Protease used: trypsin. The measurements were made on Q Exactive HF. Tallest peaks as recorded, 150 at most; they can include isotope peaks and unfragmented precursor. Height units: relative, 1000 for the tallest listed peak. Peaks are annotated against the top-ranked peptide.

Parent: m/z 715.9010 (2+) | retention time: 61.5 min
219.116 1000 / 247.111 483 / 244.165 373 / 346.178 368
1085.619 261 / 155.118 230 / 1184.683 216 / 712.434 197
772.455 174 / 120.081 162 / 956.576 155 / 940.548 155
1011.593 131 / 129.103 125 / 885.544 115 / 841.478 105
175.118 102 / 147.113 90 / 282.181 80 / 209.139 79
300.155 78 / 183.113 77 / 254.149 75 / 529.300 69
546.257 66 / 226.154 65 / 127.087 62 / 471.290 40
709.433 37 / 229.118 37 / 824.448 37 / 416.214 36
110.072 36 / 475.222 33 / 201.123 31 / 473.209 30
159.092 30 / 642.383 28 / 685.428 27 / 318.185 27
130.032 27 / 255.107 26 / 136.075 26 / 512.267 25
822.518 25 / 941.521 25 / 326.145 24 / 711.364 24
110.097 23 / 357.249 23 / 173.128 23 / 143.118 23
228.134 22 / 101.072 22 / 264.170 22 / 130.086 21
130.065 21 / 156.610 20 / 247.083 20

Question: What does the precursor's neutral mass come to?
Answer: Evaluating 2 × (m/z − 1.00728) gives 1429.787 Da.

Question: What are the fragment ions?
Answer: y1 +K = 147.11, y2 +P = 244.17, y3 +I = 357.25, y4 +N = 471.29, y6 +TI = 685.43, y7 +S = 772.46, y8 +I = 885.54, y9 +A = 956.58, y10 +E = 1085.62, y11 +V = 1184.68, y12²⁺ +V = 642.38, b2 +M(+15.99)V = 247.11, b3 +V = 346.18, b4 +E = 475.22, b5 +A = 546.26, y1-H2O = 129.10, y1-NH3 = 130.09, y2-H2O = 226.15, b2-CH4SO = 183.11, b3-CH4SO = 282.18, a2 = 219.12, a3 = 318.19, int. IS-CO = 173.13, int. IS = 201.12, int. IN = 228.13, int. VE = 229.12, int. VEA = 300.16, int. STIN = 416.21

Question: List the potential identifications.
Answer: M(+15.99)VVEAISTINIPK - very high

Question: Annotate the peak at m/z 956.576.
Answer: The peak at m/z 956.576 is assigned to y9, which represents the last 9 residues (AISTINIPK), charge 1+.

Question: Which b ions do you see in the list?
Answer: b2, b3, b4 and b5.

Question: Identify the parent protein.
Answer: Proline/glycine betaine ABC transporter permease (PWF71_00705, A0AAJ6ANP3, Microbacterium maritypicum), residues 237 to 249 (other genes whose proteins hold it: 3).

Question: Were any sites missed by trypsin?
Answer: None were missed.